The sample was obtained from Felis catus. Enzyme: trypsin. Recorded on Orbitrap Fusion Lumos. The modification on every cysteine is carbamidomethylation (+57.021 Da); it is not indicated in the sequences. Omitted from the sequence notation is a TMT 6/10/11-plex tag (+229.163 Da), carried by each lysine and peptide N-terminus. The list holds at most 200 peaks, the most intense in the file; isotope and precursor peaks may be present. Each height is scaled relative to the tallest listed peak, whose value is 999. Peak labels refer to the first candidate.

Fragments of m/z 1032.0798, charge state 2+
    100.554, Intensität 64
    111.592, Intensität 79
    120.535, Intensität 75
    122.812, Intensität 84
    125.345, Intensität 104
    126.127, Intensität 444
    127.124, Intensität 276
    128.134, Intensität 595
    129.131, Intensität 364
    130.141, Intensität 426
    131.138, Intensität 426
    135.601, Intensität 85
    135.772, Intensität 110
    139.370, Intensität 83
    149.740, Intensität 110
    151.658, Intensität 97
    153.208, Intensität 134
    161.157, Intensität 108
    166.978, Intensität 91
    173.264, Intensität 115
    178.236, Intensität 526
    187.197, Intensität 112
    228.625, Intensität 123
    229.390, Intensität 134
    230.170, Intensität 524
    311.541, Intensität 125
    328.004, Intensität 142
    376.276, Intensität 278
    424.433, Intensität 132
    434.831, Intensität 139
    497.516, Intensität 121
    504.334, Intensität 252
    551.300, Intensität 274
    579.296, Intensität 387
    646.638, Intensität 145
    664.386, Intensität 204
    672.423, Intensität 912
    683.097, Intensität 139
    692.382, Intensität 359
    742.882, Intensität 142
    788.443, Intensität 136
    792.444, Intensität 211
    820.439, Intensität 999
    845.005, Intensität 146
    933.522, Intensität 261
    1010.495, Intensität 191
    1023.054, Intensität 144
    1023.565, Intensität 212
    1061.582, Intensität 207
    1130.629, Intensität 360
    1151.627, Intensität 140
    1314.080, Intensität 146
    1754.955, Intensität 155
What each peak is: 376.276 y1 | 504.334 y2 | 672.423 y4 | 1130.629 y9 | 579.296 b3 | 692.382 b4 | 820.439 b5 | 933.522 b6 | 1061.582 b8 | 551.300 a3 | 664.386 a4 | 792.444 a5 | 1023.565 parent-NH3²⁺ | 230.170 tag ion | 126.127 tag reporter | 127.124 tag reporter | 128.134 tag reporter | 129.131 tag reporter | 130.141 tag reporter | 131.138 tag reporter
Best match: EGYLQIGATTQPAQK
Probability: 99%
Mods: only the fixed ones | Chemical formula: C86[13C]8H153N21[15N]2O28 | Theoretical neutral mass: 2062.1464 Da | Intensity explained: 65% | Order not shown by the fragments: E1-Y3, G7-A8, T9-Q11, P12-A13